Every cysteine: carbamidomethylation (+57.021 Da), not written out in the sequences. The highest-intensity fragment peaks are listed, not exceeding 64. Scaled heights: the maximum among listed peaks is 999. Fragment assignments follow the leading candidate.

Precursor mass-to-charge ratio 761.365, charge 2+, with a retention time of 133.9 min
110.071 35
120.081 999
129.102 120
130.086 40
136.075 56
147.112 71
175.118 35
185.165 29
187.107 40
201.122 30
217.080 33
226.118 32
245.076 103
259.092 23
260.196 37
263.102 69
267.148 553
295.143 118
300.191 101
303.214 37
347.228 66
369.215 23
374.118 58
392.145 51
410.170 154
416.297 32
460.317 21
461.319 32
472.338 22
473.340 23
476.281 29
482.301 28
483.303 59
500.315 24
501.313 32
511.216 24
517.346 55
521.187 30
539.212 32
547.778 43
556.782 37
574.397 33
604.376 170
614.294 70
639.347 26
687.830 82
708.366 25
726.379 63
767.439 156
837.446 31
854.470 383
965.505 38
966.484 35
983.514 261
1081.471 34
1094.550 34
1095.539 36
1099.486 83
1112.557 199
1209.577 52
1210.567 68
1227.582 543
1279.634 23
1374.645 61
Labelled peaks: y1 = 147.112; y2 = 303.214; y3 = 416.297; y4 = 517.346; y5 = 604.376; y6 = 767.439; y7 = 854.470; y8 = 983.514; y9 = 1112.557; y9++ = 556.782; y10 = 1227.582; y10++ = 614.294; y11 = 1374.645; y11++ = 687.830; b2 = 295.143; b3 = 410.170; b4 = 539.212; y1-H2O = 129.102; y1-NH3 = 130.086; y4-NH3 = 500.315; y7-NH3 = 837.446; y8-H2O = 965.505; y8-NH3 = 966.484; y9-H2O = 1094.550; y9-NH3 = 1095.539; y9-H2O++ = 547.778; y10-H2O = 1209.577; y10-NH3 = 1210.567; a2 = 267.148; a4 = 511.216; internal ES = 217.080; internal DE = 245.076; internal EE = 259.092; internal FD = 263.102; internal DEE = 374.118; internal FDE = 392.145; internal FDEE = 521.187; F immonium = 120.081; Y immonium = 136.075
First choice: FFDEESYSTLRK (0.99)
PTMs: none
Elemental formula: C69H100N16O23
Calculated mass: 1520.7147 Da
Bonds covered: 11 of 11
Protein: Translocon-associated protein subunit delta (ssr4, Q6IQ57)
Residues: 101-112
Organism: Danio rerio
Order not fixed by the main ion series: none

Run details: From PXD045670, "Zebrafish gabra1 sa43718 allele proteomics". The sample is from Danio rerio. Protease used: trypsin. The peptides were measured on Q Exactive.